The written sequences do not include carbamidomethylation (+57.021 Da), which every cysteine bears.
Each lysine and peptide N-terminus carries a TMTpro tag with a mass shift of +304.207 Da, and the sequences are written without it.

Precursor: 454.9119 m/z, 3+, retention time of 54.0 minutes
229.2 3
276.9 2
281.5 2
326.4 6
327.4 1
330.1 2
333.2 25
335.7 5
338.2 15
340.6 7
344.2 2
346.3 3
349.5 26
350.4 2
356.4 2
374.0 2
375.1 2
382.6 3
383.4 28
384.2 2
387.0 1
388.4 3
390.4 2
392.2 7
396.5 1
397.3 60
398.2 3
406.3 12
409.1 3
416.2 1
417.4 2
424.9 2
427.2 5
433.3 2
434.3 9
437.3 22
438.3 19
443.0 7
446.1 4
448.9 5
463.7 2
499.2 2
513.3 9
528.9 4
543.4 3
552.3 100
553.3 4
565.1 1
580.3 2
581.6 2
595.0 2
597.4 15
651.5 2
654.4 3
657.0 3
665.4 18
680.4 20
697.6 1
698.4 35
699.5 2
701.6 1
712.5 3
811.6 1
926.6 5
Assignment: EYTLDVYR (0.99)
Mods: only the fixed ones
Molecular formula: C56[13C]7H96N12[15N]2O19
Theoretical neutral mass: 1361.7152 Da
Precursor mass error: -1.0 ppm
Matched intensity: 64%
Protein's organism: Homo sapiens
Assigned peaks: 276.9 [y4(2+)], 333.2 [y5(2+)], 338.2 [y2], 397.3 [b4-H2O(2+)], 406.3 [a1 or b4(2+)], 434.3 [b1], 437.3 [y3], 513.3 [b6(2+)], 552.3 [y4], 553.3 [y4 iso1], 597.4 [b2], 665.4 [y5], 680.4 [b3-H2O], 698.4 [b3], 699.5 [b3 iso1], 926.6 [b5]

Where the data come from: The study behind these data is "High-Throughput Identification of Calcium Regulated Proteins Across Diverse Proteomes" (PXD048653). The biological source of the sample is Homo sapiens. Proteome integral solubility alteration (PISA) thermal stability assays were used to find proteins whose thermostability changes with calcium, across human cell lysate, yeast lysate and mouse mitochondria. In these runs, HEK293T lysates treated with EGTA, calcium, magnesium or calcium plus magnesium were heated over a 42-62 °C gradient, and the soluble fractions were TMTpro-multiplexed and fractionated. Conditions of this sample: strain: HEK293T; material: cell lysate, soluble fraction after heating; treatment: thermal gradient 42-62 °C (PISA); fraction: 2. enzyme=trypsin. MS instrument: Orbitrap Eclipse | fragmentation: CID. Fragments were measured at unit resolution, so match them within 0.5 m/z.